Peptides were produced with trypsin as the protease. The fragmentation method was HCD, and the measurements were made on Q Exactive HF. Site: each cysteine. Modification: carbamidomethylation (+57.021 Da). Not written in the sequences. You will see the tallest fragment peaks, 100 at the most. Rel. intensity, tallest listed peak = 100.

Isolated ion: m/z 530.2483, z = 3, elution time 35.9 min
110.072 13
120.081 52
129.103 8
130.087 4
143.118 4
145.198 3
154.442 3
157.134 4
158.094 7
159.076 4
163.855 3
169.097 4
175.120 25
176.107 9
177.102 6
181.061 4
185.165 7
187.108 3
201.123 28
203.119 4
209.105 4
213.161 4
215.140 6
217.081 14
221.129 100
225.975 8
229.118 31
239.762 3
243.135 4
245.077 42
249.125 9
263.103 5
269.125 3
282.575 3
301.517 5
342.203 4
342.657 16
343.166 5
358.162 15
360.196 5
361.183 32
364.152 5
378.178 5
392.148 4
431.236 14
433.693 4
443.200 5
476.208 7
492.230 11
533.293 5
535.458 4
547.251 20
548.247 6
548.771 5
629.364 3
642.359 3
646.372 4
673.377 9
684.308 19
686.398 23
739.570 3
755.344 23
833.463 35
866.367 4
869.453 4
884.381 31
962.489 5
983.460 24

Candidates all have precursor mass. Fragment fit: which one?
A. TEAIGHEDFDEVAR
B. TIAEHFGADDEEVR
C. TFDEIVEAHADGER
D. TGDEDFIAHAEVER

C, which is TFDEIVEAHADGER. Count of matched b and y ions: 1 for A, 2 for B, 14 for C and 2 for D.

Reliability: confident
Explained peaks:
110.072 → immonium H
120.081 → immonium F
158.094 → y1-NH3+
175.120 → y1+
185.165 → int(IV-CO)
201.123 → int(VE-CO)
209.105 → int(AH)
213.161 → int(IV)
215.140 → int(EI-CO)
217.081 → int(DE-CO)
221.129 → a2+
229.118 → int(VE)
243.135 → int(EI)
245.077 → int(DE)
249.125 → b2+
263.103 → int(FD)
342.203 → int(EIV)
342.657 → y6++
358.162 → int(DEI)
361.183 → y3+
364.152 → b3+
378.178 → y7++
392.148 → int(FDE)
433.693 → y8-H2O++
476.208 → y4+
492.230 → y9++
547.251 → y5+
548.771 → y10++
684.308 → y6+
755.344 → y7+
866.367 → y8-H2O+
884.381 → y8+
983.460 → y9+